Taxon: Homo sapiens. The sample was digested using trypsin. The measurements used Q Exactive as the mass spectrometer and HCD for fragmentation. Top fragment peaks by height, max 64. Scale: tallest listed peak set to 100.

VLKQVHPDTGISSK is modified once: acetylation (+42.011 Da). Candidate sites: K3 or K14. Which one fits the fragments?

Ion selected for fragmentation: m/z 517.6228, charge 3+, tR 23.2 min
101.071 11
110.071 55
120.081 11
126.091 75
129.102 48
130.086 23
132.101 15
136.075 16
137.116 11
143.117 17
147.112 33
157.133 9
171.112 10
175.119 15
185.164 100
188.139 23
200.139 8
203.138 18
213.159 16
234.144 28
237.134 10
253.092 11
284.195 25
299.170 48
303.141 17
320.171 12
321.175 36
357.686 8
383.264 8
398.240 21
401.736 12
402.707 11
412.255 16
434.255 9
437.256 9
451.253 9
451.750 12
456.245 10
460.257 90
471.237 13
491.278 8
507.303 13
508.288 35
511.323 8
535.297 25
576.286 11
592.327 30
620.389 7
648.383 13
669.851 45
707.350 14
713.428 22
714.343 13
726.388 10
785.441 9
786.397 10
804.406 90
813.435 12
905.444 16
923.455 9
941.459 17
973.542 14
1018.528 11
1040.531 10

The modified site is K3, giving VLK[Acetyl]QVHPDTGISSK. Supporting ion data: y_1 at 147.112, y_3 at 321.175 and y_8 at 804.406. Fit: K3, not K14.

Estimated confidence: 90%
Fragment assignments:
  101.071 immonium Q
  110.071 immonium H
  126.091 immonium K(ac)-NH3
  129.102 y_1-H2O
  130.086 y_1-NH3
  143.117 immonium K(ac)
  147.112 y_1
  171.112 internal GI
  185.164 a_2
  213.159 b_2
  234.144 y_2
  237.134 y_5-H2O++
  284.195 internal LK[Acetyl]
  299.170 internal K[Acetyl]Q
  321.175 y_3
  383.264 b_3
  398.240 internal K[Acetyl]QV
  402.707 y_8++
  412.255 internal LK[Acetyl]Q
  434.255 y_4
  471.237 y_9++
  491.278 y_5
  511.323 b_4
  535.297 internal K[Acetyl]QVH
  576.286 y_11-NH3++
  592.327 y_6
  669.851 y_12++
  707.350 y_7
  726.388 y_13++
  786.397 y_8-H2O
  804.406 y_8
  923.455 y_9-H2O
  941.459 y_9
  1040.531 y_10